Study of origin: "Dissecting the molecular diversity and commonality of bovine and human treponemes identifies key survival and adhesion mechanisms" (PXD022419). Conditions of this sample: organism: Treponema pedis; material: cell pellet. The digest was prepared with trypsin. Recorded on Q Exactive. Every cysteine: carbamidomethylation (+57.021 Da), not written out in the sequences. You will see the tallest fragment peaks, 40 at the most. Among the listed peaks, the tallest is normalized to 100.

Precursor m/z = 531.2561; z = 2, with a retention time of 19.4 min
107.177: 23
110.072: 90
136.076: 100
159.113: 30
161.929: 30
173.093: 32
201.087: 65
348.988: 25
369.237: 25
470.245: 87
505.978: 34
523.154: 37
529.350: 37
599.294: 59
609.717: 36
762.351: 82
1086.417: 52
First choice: EAVYEHASR
P(correct): 0.99
PTMs: none
Elemental formula: C45H68N14O16
Monoisotopic mass: 1060.4938 Da
Mass error: +3.6 ppm
Explained intensity: 61%
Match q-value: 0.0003
Source protein: Transport-associated protein (TPE_2365, S6A925)
Protein positions: 76-84
Observed mass: 1060.498 Da
Order taken from the database: E1-A2, H6-R9
Peak labels:
107.177: 23 n/a
110.072: 90 immonium H
136.076: 100 immonium Y
159.113: 30 n/a
161.929: 30 n/a
173.093: 32 a2
201.087: 65 b2
348.988: 25 n/a
369.237: 25 n/a
470.245: 87 y4
505.978: 34 n/a
523.154: 37 n/a
529.350: 37 n/a
599.294: 59 y5
609.717: 36 n/a
762.351: 82 y6
1086.417: 52 n/a